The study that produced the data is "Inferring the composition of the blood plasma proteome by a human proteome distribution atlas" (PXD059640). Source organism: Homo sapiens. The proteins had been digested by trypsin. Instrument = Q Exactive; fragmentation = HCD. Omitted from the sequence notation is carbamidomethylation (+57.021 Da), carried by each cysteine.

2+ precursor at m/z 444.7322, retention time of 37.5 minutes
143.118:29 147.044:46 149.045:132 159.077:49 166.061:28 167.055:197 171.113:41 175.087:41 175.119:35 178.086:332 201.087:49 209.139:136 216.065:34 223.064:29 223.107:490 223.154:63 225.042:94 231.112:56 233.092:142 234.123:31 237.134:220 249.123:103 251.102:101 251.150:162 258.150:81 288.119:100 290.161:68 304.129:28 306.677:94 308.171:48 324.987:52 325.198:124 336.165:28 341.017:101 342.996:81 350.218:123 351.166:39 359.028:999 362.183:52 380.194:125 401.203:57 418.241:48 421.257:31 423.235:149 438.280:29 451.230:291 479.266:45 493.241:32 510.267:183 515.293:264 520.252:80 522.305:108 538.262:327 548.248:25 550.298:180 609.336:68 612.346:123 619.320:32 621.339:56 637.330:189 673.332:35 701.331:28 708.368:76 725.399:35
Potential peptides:
  EFPPATAR, 0.90
Molecular formula: C40H61N11O12 | Monoisotopic mass: 887.4501 Da | From protein: Proteasome inhibitor PI31 subunit (PSMF1, Q92530) | Organism: Homo sapiens | Precursor neutral mass: 887.450 Da | Order not fixed by the main ion series: E1-F2, A5-A7
Explained peaks: 175.119: y1, 249.123: a2, 258.150: y5++, 306.677: y6++, 418.241: y4, 515.293: y5, 612.346: y6